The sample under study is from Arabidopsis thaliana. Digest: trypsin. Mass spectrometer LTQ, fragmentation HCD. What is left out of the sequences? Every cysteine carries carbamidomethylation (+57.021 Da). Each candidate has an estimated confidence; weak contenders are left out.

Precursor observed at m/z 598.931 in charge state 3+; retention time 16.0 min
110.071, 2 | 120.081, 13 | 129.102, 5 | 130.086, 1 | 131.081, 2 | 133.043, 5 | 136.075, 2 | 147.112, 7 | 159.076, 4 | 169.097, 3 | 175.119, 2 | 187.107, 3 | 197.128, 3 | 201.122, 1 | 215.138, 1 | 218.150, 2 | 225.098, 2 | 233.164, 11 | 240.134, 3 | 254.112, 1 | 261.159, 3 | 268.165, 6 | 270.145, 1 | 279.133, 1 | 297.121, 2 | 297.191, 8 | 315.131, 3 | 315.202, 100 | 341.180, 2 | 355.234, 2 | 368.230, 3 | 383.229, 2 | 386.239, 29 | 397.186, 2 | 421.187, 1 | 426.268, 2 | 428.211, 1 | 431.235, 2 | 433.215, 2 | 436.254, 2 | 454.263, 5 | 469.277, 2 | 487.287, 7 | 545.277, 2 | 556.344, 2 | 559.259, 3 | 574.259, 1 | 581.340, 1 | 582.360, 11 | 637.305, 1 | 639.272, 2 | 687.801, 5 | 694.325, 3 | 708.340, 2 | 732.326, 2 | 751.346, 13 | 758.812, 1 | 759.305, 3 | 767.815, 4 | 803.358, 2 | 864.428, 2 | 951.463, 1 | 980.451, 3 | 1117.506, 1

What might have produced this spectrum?
FLCPCHGSQYNAQGR
Assignment confidence: 99%
Competing matches: none found

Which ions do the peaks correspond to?
175.119: y1+ | 431.235: y4+ | 545.277: y5+ | 708.340: y6+ | 980.451: y9+ | 1117.506: y10+ | 559.259: y10++ | 639.272: y11++ | 687.801: y12++ | 767.815: y13++ | 261.159: b2+ | 421.187: b3+ | 758.812: y13-H2O++ | 759.305: y13-NH3++ | 233.164: a2+ | 110.071: imm. H | 120.081: imm. F | 133.043: imm. C(cam) | 136.075: imm. Y